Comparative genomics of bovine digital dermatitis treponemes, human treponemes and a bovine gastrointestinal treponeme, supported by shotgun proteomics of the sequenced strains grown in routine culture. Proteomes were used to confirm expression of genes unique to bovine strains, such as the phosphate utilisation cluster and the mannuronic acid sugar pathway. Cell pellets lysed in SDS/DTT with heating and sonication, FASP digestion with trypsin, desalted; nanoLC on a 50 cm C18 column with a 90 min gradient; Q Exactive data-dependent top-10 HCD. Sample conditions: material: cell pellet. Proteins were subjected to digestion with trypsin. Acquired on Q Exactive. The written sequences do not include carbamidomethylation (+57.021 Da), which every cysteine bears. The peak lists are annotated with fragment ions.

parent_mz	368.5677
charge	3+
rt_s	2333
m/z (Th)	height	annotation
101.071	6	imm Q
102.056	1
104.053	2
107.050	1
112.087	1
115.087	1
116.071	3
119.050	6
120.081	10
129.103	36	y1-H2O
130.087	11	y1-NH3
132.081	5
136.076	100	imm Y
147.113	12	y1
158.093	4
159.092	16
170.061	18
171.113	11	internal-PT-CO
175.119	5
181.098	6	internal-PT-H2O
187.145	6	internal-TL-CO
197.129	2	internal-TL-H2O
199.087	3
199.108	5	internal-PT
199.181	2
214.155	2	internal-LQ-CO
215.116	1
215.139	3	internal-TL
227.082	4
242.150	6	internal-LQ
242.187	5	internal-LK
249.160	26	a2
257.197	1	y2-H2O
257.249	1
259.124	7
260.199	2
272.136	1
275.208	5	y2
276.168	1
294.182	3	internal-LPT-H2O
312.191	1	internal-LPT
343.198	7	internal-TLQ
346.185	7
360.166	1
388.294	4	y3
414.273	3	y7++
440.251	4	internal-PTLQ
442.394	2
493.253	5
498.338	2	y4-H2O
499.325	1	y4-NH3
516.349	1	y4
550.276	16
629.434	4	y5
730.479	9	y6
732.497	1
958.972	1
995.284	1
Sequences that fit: {"YLPTLQLKK": 0.99}
Molecular formula: C53H90N12O13
Intensity explained: 68%
Bond coverage: 7 of 8
Measured neutral mass: 1102.681 Da